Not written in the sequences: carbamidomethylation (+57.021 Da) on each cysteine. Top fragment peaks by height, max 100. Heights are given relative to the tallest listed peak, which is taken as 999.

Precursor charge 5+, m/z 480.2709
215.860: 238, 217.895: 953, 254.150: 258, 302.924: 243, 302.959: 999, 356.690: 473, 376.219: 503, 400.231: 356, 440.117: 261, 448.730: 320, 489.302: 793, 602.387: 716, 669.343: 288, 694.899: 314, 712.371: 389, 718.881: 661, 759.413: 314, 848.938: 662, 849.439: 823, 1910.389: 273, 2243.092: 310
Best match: KRDPGSAPSLGDRVPYVIISAAK
Confidence: fairly confident
Chemical formula: C106H177N31O32
Explained intensity: 62%
Observed mass: 2396.318 Da
Stretches of unproven order: K1-D3, P4-A7, P8-S9, G11-R13, P15-Y16, S20-K23
Matched peaks: 356.690: b7^2; 376.219: y4; 400.231: b3; 448.730: b9^2; 489.302: y5; 602.387: y6; 669.343: b13^2; 694.899: y13^2; 712.371: b7; 718.881: b14^2; 848.938: b16^2; 849.439: b16^2 isotope

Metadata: Taxonomy: Homo sapiens. Whole cell NP-40 extracts; FLAG M2 agarose immunoprecipitation; on-bead trypsin digestion after reduction/alkylation; nanoLC C18 25 cm, 50-min gradient; Q Exactive HF data-dependent top10 acquisition, label free. Recorded for this sample: strain: HEK293; material: cells; extract: FLAG immunoprecipitation. Peptides were generated by digestion with trypsin. Instrument = Q Exactive HF; fragmentation = HCD.